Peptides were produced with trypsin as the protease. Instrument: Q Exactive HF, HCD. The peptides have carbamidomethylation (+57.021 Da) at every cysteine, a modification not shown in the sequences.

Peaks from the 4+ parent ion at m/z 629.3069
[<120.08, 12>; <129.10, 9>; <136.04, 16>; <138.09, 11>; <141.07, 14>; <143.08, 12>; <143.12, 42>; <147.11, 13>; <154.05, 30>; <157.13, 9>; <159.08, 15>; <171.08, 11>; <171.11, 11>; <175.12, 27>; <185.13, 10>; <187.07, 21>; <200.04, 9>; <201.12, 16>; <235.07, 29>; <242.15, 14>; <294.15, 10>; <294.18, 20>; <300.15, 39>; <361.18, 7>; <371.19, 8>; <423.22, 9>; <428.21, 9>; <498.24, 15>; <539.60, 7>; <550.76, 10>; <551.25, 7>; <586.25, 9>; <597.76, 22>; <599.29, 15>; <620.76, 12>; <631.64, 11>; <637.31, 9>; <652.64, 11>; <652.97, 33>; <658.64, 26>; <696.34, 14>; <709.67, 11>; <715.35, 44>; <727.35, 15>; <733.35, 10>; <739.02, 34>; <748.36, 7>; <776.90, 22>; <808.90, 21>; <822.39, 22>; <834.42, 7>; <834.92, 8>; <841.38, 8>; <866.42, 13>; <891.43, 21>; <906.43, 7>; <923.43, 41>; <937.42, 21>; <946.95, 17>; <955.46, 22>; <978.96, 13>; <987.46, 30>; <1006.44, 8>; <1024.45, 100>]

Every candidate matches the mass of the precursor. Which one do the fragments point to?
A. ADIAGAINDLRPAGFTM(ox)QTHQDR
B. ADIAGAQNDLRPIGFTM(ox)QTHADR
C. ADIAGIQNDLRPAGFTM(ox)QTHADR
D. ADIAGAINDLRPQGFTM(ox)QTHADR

It is C, ADIAGIQNDLRPAGFTM(ox)QTHADR.

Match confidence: high
Peaks accounted for:
Imm-F 120.08
a2 159.08
y1 175.12
b2 187.07
internal IAG 242.15
b3 300.15
y3 361.18
b4 371.19
b5 428.21
y4 498.24
y14+++ 539.60
y5 599.29
y17+++ 658.64
y18+++ 696.34
y19+++ 715.35
y6 727.35
y20+++ 739.02
y14-CH4SO++ 776.90
y14++ 808.90
y15-CH4SO++ 834.42
y15-CH4SO++ isotope 834.92
y15++ 866.42
y16-CH4SO++ 891.43
y16++ 923.43
y17-CH4SO++ 955.46
y17-NH3++ 978.96
y17++ 987.46